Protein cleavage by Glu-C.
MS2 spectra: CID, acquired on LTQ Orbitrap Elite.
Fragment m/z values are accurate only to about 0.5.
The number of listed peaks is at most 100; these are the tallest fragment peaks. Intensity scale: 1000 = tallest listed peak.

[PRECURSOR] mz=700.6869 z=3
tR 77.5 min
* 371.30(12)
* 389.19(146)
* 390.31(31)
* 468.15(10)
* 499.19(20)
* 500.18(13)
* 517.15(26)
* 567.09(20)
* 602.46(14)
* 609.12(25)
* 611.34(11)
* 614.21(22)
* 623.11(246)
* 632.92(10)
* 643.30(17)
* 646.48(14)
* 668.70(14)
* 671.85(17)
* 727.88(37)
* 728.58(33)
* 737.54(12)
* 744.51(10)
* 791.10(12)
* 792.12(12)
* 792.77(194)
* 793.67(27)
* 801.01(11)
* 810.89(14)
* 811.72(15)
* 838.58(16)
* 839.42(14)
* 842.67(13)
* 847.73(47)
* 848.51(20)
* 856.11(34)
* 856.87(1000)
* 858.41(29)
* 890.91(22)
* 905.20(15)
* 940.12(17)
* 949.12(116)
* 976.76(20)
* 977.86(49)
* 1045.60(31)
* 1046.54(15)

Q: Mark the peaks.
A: 389.19 -> y4, 390.31 -> y4 13C, 499.19 -> y5-H2O, 517.15 -> y5, 623.11 -> b12++, 727.88 -> b14++, 792.77 -> b15++, 856.87 -> b16++, 858.41 -> b9

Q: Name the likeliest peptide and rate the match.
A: KAPSMGAKSLC[+57.0215]IPLEQPSGE (0.99)

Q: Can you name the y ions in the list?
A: y4 and y5.

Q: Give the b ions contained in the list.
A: b9, b12, b14, b15 and b16.

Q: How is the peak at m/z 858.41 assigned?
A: m/z 858.41 is labelled b9, which refers to the first 9 residues (KAPSMGAKS), charge 1+.